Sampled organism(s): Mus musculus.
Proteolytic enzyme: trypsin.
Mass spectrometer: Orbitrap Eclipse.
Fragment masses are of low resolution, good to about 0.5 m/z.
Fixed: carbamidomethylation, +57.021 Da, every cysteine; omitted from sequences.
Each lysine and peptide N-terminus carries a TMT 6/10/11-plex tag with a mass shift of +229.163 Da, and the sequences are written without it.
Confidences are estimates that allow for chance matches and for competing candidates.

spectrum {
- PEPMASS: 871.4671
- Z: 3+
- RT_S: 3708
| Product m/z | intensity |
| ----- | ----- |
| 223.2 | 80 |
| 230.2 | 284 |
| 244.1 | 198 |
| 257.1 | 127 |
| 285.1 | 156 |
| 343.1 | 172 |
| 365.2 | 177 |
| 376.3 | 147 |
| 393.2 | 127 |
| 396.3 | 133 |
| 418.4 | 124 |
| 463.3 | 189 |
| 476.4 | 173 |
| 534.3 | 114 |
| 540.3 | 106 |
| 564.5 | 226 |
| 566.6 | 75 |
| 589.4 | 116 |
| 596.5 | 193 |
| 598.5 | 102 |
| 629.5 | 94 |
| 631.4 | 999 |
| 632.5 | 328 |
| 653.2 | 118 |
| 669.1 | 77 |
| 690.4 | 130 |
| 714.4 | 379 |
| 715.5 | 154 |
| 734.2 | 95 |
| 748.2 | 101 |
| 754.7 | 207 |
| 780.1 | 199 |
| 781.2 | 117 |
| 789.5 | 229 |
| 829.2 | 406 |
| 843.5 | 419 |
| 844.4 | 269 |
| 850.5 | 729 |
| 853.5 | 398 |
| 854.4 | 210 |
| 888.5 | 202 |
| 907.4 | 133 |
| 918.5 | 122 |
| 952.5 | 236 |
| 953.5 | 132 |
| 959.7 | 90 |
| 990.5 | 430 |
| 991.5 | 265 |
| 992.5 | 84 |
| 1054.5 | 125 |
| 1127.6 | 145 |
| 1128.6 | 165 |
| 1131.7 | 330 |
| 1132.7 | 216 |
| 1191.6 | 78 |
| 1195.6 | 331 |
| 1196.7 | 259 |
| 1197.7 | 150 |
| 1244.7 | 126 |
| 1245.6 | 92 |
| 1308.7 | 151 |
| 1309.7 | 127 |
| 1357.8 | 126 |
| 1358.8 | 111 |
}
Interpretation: YM[+15.9949]LTVVQDILHFEM[+15.9949]PASK
Certainty: almost certain, 99%
Mods: oxidation on M2 and oxidation on M14
Precursor error: -0.0 ppm
Intensity explained: 35%
Bonds covered: 12 of 17
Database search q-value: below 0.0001
Source protein: Microsomal triglyceride transfer protein large subunit (Mttp, O08601)
Residues: 573-590
Species: Mus musculus
Order not fixed by the main ion series: L3-V6, Q7-D8, E13-M14
Annotated peaks: 365.2 a1, 376.3 y1, 393.2 b1, 463.3 y2, 534.3 y3, 540.3 b2, 596.5 y8++, 631.4 y4, 632.5 y4 isotope, 780.1 b11++, 853.5 b5 or b12++, 907.4 y6, 952.5 b6, 953.5 b6 isotope, 1054.5 y7, 1191.6 y8, 1195.6 b8, 1196.7 b8 isotope, 1308.7 b9, 1309.7 b9 isotope